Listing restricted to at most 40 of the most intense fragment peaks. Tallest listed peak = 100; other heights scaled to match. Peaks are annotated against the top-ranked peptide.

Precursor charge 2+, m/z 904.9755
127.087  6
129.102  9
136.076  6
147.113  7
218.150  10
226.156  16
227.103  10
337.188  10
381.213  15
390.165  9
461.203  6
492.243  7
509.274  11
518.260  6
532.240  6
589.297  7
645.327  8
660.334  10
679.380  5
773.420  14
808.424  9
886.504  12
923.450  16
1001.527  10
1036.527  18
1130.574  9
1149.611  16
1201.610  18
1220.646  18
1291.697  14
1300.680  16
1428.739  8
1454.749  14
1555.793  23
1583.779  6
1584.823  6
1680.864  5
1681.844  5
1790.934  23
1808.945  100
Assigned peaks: y1 at 147.113, y2 at 218.150, y3 at 381.213, y4 at 509.274, y6 at 679.380, y7 at 808.424, y8 at 923.450, y9 at 1036.527, y10 at 1149.611, y11 at 1220.646, y12 at 1291.697, y13 at 1454.749, y14 at 1583.779, y15 at 1680.864, b2 at 226.156, b4 at 518.260, b5 at 589.297, b6 at 660.334, b7 at 773.420, b8 at 886.504, b9 at 1001.527, b10 at 1130.574, b11 at 1201.610, b12 at 1300.680, b13 at 1428.739, y1-H2O at 129.102, y4-NH3 at 492.243, b3-H2O at 337.188, precursor at 1808.945, int. PE at 227.103, int. PEY at 390.165, int. PEYA at 461.203, int. PEYAA at 532.240, int. PEYAAL at 645.327, immonium Y at 136.076
Best candidate: KPEYAALIDEAVQYAK
How sure: confident, 99%
Other contenders: nothing close
PTMs: none
Elemental formula: C83H129N19O26
Theoretical neutral mass: 1807.9356 Da
Error: +0.5 ppm
Bonds covered: 15 of 15
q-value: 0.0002
Protein match: Transaldolase (BJF96_g5255, A0A444RSW9)
Organism: Verticillium dahliae

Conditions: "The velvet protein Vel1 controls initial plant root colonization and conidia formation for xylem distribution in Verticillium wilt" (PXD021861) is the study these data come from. Origin (species): Verticillium dahliae JR2. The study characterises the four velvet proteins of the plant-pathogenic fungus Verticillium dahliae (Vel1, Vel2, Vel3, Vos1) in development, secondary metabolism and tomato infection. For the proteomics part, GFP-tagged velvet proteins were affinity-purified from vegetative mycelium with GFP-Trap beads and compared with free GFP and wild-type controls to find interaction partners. The sample: strain: JR2; material: mycelium; medium: potato dextrose medium; time: 72 h growth; extract: GFP-Trap affinity pull-down. Protein cleavage by trypsin. Measurements were performed with Q Exactive HF as the instrument. Charge deconvolution was applied to those fragments whose charge was readable.